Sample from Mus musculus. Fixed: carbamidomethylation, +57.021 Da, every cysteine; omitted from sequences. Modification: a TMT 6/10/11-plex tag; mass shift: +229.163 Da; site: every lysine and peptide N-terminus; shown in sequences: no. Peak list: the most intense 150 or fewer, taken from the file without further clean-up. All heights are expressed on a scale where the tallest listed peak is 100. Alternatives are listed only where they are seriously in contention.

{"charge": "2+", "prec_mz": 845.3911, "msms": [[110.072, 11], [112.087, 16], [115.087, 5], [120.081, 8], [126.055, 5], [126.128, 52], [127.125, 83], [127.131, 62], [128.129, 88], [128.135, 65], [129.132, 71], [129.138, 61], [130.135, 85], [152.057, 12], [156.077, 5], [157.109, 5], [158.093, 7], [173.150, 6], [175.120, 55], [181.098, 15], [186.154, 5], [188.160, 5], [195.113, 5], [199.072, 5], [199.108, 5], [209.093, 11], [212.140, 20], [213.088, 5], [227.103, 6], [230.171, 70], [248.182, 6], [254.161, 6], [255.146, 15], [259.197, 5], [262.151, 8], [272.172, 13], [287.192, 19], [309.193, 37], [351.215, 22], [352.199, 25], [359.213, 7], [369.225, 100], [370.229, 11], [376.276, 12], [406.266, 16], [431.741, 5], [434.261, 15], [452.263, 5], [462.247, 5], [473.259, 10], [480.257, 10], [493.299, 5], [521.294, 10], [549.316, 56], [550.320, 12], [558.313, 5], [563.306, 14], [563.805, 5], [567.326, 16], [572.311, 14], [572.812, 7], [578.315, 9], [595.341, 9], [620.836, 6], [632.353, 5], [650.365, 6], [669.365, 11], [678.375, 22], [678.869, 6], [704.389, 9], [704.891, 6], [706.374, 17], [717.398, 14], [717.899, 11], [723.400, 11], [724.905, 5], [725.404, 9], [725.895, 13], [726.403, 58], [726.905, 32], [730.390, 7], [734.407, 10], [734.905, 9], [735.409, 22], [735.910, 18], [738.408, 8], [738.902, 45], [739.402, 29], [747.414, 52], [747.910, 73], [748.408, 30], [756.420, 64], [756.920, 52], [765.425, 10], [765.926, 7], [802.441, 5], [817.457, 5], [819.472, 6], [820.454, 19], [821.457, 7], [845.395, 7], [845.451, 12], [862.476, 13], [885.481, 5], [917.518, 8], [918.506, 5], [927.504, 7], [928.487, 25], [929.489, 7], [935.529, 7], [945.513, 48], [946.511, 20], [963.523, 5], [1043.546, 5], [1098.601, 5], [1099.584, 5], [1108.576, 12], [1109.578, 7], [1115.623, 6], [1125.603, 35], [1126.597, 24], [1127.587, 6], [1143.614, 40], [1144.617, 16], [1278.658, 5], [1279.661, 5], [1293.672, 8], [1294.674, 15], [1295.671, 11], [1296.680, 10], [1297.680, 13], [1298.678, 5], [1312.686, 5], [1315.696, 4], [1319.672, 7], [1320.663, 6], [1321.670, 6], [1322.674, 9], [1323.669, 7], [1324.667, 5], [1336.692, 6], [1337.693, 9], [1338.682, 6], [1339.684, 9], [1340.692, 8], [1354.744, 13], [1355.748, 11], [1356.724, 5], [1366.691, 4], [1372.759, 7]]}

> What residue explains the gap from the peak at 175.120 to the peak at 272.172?
The two peaks differ by 97.052; this matches proline (P), residue mass 97.053.

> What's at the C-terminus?
R, arginine.

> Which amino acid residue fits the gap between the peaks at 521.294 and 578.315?
It works out to 57.021, which fits glycine (G) (residue mass 57.021).

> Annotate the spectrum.
y1 +R	175.120
y2 +P	272.172
y3 +P	369.225
b1 +G	287.192
b2 +F	434.261
b3 +S	521.294
b4 +G	578.315
b5 +Q	706.374
b6 +R	862.476
b6(2+)	431.741
y1-H2O	157.109
y1-NH3	158.093
y2-H2O	254.161
y2-NH3	255.146
y3-H2O	351.215
y3-NH3	352.199
y4-H3PO4	452.263
y5-H3PO4	549.316
b7-H3PO4	945.513
b7-H3PO4(2+)	473.259
a1	259.197
a2	406.266
a3	493.299
a4	550.320
a5	678.375
prec(2+)	845.395
Imm-R-NH3	112.087
Imm-F	120.081
cleaved tag	230.171
reporter	126.128
reporter	127.125
reporter	127.131
reporter	128.129
reporter	128.135
reporter	129.132
reporter	129.138
reporter	130.135
y3 isotope	370.229
b7-H3PO4 isotope	946.511

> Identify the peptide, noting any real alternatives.
GFSGQRT[+79.9663]PT[+79.9663]PPR (high, 99%)

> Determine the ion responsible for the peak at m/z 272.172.
m/z 272.172 is y2: the last 2 residues (PR), charge 1+.